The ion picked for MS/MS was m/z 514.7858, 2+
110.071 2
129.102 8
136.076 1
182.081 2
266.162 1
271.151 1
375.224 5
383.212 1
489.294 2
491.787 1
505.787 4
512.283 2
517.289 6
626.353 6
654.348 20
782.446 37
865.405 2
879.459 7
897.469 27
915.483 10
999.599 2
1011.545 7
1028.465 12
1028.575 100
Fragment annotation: 375.224 (y3), 512.283 (y4), 271.151 (b2), 517.289 (b4), 654.348 (b5), 782.446 (b6), 897.469 (b7), 383.212 (b6-NH3++), 879.459 (b7-H2O), 489.294 (a4), 626.353 (a5), 266.162 (internal HK), 110.071 (immonium H)
Candidates, best first:
- NRFVHKDL	very strong
Modified residues: none
Molecular formula: C46H73N15O12
Calculated mass: 1027.5563 Da
Error: +0.7 ppm
Cleavages seen: 5 of 7
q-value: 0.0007
Protein's organism: Homo sapiens
Observed mass: 1027.557 Da
Order not shown by the fragments: N1-R2, F3-V4

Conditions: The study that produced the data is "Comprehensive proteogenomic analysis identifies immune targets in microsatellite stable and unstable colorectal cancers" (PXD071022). Source organism: Homo sapiens. Experimental condition: material: primary tumor tissue (colon); clinical group: colorectal adenocarcinoma; extract: HLA class I peptides (W6/32 immunoprecipitation). The peptides were measured without protease digestion. The peptides were measured on Orbitrap Ascend.